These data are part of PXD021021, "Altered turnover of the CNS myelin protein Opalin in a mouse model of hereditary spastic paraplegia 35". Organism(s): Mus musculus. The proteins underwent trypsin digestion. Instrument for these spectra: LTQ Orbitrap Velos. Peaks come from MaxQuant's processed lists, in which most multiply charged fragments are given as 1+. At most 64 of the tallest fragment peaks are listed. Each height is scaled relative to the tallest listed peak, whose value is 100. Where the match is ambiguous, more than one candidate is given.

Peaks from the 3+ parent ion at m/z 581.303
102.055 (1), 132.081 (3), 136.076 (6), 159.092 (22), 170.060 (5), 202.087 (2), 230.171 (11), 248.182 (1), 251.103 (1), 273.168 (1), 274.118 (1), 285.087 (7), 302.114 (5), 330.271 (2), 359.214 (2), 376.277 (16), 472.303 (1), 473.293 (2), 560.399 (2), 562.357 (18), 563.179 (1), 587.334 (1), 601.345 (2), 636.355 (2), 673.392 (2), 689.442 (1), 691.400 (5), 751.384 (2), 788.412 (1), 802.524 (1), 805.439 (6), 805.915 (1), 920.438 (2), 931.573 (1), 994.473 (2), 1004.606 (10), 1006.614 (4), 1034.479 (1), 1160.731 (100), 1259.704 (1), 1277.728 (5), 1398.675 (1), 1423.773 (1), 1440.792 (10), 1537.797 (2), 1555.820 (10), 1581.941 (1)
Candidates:
1) WDYDK[+229.1629]NEWK[+229.1629]: 0.99
Formula: C76[13C]8H118N16[15N]2O22
Theoretical neutral mass: 1740.8877 Da
Explained intensity: 46%
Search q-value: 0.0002
Marked peaks:
* 102.06 = immonium E
* 136.08 = immonium Y
* 159.09 = immonium W
* 230.17 = whole tag
* 273.17 = y2-NH3++
* 274.12 = a2+
* 302.11 = b2+
* 376.28 = y1+
* 562.36 = y2+
* 587.33 = DK[+229.1629]N internal
* 636.36 = YDK[+229.1629] internal
* 673.39 = y3-H2O+
* 691.40 = y3+
* 751.38 = DYDK[+229.1629] internal
* 788.41 = y4-NH3+
* 805.44 = y4+
* 920.44 = b5-NH3+
* 1034.48 = b6-NH3+
* 1277.73 = y6+
* 1423.77 = y7-NH3+
* 1440.79 = y7+
* 1537.80 = y8-H2O+
* 1555.82 = y8+